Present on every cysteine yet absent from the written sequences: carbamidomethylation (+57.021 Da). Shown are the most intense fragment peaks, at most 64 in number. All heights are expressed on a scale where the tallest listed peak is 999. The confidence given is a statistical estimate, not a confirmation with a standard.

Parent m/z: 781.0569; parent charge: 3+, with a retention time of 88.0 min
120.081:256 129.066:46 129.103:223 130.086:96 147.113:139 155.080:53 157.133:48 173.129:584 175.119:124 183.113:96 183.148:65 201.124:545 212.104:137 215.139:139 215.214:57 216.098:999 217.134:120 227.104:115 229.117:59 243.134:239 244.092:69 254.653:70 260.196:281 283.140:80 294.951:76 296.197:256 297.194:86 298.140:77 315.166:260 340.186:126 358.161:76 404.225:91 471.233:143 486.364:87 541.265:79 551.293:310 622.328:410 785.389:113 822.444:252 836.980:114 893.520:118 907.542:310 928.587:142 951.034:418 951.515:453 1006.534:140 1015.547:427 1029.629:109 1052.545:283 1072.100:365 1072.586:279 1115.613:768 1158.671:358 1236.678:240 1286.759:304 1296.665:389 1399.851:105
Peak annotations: y1 +R at 175.119, y4 +GAT at 404.225, y5 +F at 551.293, y6 +A at 622.328, y8 +SL at 822.444, y10 +TE at 1052.545, y12 +PF at 1296.665, b2 +TN at 216.098, b3 +V at 315.166, b5 +PE at 541.265, b7 +LM at 785.389, b3-17 at 298.140, int PEL at 340.186, int PELM at 471.233, immonium F at 120.081
Peptide matches:
  TNVPELMIM(ox)PFTESLAFGATR: moderate
  TNVPELM(ox)IMPFTESLAFGATR: very low
The doubt is over which residue is modified.
Protein match: Putative amidase AmiB2 (amiB2, P9WQ97); Position in protein: 123-143; Neutral mass: 2340.149 Da
Apparently also in the isolation window: ISLEDLDSALKETSQLNLILK, 3+, precursor 781.77. Ions: y1 at 147.113, b2 at 201.124, y2 at 260.196, y4 at 486.364, y8 at 928.587, y9 at 1029.629, y10 at 1158.671, y11 at 1286.759, y12 at 1399.851

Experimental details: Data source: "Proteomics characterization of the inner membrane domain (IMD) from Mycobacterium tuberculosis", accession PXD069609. The sample analysed here came from Mycobacterium tuberculosis TBR27. Sample conditions: material: inner membrane domain fraction; medium: Middlebrook 7H9 with OADC. Digest: trypsin. What were the spectra measured on? Q Exactive.